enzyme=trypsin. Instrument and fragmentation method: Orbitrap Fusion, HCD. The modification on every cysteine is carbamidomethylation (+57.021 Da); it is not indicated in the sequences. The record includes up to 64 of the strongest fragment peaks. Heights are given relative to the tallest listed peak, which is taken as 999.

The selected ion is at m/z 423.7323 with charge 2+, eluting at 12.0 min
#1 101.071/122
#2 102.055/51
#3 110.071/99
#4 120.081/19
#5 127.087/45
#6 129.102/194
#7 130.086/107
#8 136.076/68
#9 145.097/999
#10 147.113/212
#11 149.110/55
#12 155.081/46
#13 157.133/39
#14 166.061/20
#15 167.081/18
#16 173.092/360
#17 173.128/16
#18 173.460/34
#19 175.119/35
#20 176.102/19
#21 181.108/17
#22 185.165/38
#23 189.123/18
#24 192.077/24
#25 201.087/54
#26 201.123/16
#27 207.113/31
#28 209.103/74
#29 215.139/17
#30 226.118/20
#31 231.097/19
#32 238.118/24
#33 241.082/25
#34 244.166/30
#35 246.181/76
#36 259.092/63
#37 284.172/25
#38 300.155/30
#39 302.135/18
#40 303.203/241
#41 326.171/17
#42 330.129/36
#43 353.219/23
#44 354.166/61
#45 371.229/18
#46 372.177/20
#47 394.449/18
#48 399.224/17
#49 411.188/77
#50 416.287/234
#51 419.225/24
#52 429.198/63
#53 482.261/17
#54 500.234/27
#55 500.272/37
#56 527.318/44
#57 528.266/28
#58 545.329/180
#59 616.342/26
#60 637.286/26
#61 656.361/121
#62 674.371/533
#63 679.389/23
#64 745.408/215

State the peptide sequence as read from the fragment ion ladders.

The precursor's neutral mass is 845.450 Da, given m/z 423.7323 and charge 2+.

y series (read from the C-terminus; start 19.018, water plus a proton):
y1 147.113: +128.095 = K
y2 246.181: +99.068 = V
y3 303.203: +57.022 = G
y4 416.287: +113.084 = L/I
y5 545.329: +129.042 = E
y6 674.371: +129.042 = E
y7 745.408: +71.037 = A
From the end of the y ladder to the whole peptide (MH+): 101.05 = T

For the b series, read from the N-terminus and start from a proton (1.007):
b2 173.092: +172.085 = a gap, perhaps A + T
b3 302.135: +129.043 = E

The peptide in the match is TAEELGVK, at 845.449 Da by calculation. Note that the steps do not separate L from I.

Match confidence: 0.99
Fragment matches: 102.06 = imm E; 129.10 = y1-H2O; 130.09 = y1-NH3; 145.10 = a2; 147.11 = y1; 155.08 = b2-H2O; 173.09 = b2; 201.09 = AE internal; 231.10 = EE-CO internal; 241.08 = EE-H2O internal; 246.18 = y2; 259.09 = EE internal; 300.16 = ELG internal; 302.14 = b3; 303.20 = y3; 330.13 = AEE internal; 354.17 = EEL-H2O internal; 372.18 = EEL internal; 399.22 = ELGV internal; 416.29 = y4; 429.20 = EELG internal; 527.32 = y5-H2O; 545.33 = y5; 656.36 = y6-H2O; 674.37 = y6; 745.41 = y7